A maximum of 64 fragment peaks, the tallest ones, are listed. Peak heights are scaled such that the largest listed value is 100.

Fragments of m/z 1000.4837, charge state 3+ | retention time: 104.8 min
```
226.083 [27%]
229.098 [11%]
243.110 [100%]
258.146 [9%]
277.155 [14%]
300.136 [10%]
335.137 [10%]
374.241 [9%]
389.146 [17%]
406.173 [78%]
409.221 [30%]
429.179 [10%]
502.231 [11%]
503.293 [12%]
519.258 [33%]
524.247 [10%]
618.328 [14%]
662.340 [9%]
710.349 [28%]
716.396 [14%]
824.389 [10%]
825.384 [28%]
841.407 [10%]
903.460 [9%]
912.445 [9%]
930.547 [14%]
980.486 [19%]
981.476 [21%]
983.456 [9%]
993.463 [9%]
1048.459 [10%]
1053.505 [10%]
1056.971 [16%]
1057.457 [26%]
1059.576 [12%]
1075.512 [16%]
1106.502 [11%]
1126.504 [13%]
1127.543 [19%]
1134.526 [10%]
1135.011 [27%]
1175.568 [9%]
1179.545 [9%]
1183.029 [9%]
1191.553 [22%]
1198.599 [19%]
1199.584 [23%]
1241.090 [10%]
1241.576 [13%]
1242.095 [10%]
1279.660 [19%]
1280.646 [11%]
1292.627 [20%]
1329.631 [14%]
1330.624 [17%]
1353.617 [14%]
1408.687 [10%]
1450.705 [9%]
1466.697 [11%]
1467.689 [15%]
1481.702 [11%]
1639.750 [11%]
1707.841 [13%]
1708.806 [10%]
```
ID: NAGFSTADKTWLPMAEGYETLNVEVQK - 90%
Formula: C133H203N33O44S | Matched intensity: 25% | Backbone bonds with an ion: 9 of 26 | Precursor neutral mass: 2998.429 Da | Residues the ladder does not order: N1-G3, F4-T10, P13-A15, G17-Y18, E19-L21, N22-E24, V25-K27
Peak labels:
m/z 374.241: y3
m/z 716.396: y6
m/z 1059.576: y9
m/z 1279.660: y11
m/z 1408.687: y12
m/z 1707.841: y15
m/z 243.110: b3
m/z 993.463: b10
m/z 1179.545: b11
m/z 1292.627: b12
m/z 258.146: y2-17
m/z 226.083: b3-17
m/z 300.136: internal PMA
m/z 429.179: internal PMAE

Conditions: Sampled organism(s): Bombyx mori. The protease here was trypsin. Spectra were recorded on Orbitrap Exploris 480 using HCD fragmentation.